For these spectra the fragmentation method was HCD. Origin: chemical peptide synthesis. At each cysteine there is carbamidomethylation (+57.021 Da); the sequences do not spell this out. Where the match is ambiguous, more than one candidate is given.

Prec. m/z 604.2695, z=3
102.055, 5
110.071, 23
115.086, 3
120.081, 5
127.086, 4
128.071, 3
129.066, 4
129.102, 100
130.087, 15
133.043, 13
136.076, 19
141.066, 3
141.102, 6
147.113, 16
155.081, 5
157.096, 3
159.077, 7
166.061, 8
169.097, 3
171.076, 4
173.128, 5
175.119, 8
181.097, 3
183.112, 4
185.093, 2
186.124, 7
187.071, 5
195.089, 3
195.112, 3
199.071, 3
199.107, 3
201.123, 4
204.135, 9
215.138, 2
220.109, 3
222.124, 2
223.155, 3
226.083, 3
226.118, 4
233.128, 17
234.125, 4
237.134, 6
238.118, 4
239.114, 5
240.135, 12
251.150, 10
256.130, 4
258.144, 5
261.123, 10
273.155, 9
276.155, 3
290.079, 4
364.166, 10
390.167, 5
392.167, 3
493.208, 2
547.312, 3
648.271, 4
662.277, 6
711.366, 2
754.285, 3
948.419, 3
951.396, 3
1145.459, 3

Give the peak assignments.
y1: 147.113
y2: 204.135
y3: 364.166
y4: 493.208
y6: 754.285
y9: 1145.459
b2: 251.150
y1-H2O: 129.102
y1-NH3: 130.087
y2-H2O: 186.124
a2: 223.155
internal PYM: 392.167
immonium E: 102.055
immonium H: 110.071
immonium C(cam): 133.043
immonium Y: 136.076

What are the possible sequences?
LHTGEKPYMCTECGK (99%)

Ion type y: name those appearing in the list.
y1, y2, y3, y4, y6 and y9.

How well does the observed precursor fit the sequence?
Calculated m/z: 604.2689; error: +1.0 ppm.

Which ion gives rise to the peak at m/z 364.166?
m/z 364.166 corresponds to y3, i.e. the last 3 residues (CGK), charge 1+.